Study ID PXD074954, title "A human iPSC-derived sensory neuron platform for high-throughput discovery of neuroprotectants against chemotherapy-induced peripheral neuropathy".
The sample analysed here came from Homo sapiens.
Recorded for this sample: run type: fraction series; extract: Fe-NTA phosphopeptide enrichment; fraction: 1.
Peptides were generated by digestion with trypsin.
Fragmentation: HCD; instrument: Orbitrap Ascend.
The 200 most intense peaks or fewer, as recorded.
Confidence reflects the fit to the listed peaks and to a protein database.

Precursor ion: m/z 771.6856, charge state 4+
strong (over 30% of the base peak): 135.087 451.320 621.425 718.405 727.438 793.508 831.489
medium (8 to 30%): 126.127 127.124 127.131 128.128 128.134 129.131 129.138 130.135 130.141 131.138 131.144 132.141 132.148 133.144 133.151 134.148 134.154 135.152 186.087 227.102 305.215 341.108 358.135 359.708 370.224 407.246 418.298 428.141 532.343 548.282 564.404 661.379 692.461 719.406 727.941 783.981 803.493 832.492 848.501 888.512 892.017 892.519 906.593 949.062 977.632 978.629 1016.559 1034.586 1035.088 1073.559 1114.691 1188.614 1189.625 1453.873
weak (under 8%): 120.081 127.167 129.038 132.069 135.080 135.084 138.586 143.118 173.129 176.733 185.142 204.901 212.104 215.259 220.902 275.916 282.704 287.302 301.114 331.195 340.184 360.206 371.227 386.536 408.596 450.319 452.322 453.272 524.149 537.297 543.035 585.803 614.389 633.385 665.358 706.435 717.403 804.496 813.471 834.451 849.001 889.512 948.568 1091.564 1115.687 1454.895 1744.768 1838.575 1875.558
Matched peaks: 451.32 is y1 +K(+304.21), 564.40 is y2 +L, 282.70 is y2++, 621.43 is y3 +G, 692.46 is y4 +A, 793.51 is y5 +T, 906.59 is y6 +L, 977.63 is y7 +A, 1114.69 is y8 +H, 614.39 is y9++ +L, 1453.87 is y11 +PE, 727.44 is y11++, 783.98 is y12++ +L, 848.50 is y13++ +E, 892.02 is y14++ +S, 948.57 is y15++ +L, 1034.59 is y17++ +GD, 418.30 is b1 +(+304.21)-I, 532.34 is b2 +N, 661.38 is b3 +E, 718.41 is b4 +G, 831.49 is b5 +I, 888.51 is b6 +G, 1016.56 is b7 +Q, 1188.61 is b9 +GD, 813.47 is b5-H2O, 633.39 is a3, 803.49 is a5, 186.09 is GQ internal, 227.10 is PE internal, 301.11 is NEG internal, 340.18 is ELP internal, 358.14 is GQGD internal, 453.27 is LPEL internal, 548.28 is PELHA internal, 305.22 is intact tag, 126.13 is tag reporter, 127.12 is tag reporter, 127.13 is tag reporter, 128.13 is tag reporter, 128.13 is tag reporter, 129.13 is tag reporter, 129.14 is tag reporter, 130.14 is tag reporter, 130.14 is tag reporter, 131.14 is tag reporter, 131.14 is tag reporter, 132.14 is tag reporter, 132.15 is tag reporter, 133.14 is tag reporter, 133.15 is tag reporter, 134.15 is tag reporter, 134.15 is tag reporter, 135.15 is tag reporter, 452.32 is y1 M+1, 719.41 is b4 M+1, 727.94 is y11++ M+1, 804.50 is a5 M+1, 832.49 is b5 M+1, 849.00 is y13++ M+1, 889.51 is b6 M+1, 892.52 is y14++ M+1, 949.06 is y15++ M+1, 978.63 is y7 M+1, 1035.09 is y17++ M+1, 1115.69 is y8 M+1, 1189.63 is b9 M+1
Interpretation: (+304.21)-INEGIGQGDLSELPELHALTAGLK(+304.21) (high)
PTMs: a TMTpro tag on the N-terminus and a TMTpro tag on K24 | Molecular formula: C124[13C]14H229N31[15N]4O43 | Monoisotopic mass: 3082.7160 Da | Precursor mass error: -0.9 ppm | Explained intensity: 77% | Bond coverage: 21 of 23 | Precursor neutral mass: 3082.713 Da | Residues whose order the peaks leave open: G8-D9, P14-E15